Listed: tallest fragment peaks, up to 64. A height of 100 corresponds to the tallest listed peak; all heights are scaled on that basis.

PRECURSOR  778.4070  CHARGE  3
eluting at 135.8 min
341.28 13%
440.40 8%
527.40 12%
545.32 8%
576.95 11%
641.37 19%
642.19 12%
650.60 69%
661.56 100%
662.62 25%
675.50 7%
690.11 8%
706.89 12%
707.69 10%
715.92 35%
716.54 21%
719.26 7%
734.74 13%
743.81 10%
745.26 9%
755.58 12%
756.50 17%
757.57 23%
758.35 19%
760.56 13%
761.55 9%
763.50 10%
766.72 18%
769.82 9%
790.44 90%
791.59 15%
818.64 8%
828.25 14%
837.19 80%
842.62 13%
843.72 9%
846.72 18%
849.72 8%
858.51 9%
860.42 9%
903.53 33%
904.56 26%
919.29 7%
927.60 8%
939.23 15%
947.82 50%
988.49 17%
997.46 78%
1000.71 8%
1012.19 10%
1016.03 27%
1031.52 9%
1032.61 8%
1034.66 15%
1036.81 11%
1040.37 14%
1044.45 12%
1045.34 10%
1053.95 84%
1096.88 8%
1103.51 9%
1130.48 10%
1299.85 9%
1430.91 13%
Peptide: [+57.0215]-GLLVSDIKEGTEMIEPFIER
Certainty: 70%
Precursor neutral mass: 2332.199 Da
Fragment matches: 341.28 is b3, 440.40 is b4, 527.40 is b5, 576.95 is b11-H2O++, 641.37 is b12-H2O++, 650.60 is b12++, 661.56 is y5 or y11++, 706.89 is b13-H2O++, 715.92 is b13++, 755.58 is b7, 763.50 is b14-H2O++, 790.44 is y6, 791.59 is y6 isotope, 837.19 is b15++, 846.72 is y14++, 903.53 is y7, 947.82 is y16++, 997.46 is y17++, 1034.66 is y8, 1053.95 is y18++, 1299.85 is b12, 1430.91 is b13

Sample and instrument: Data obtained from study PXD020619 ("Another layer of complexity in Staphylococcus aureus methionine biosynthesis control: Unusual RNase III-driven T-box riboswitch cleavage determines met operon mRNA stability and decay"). Taxonomy: Staphylococcus aureus subsp. aureus str. Newman. Peptides were generated by digestion with trypsin. Which fragmentation method? CID. Fragment m/z values are accurate only to about 0.5.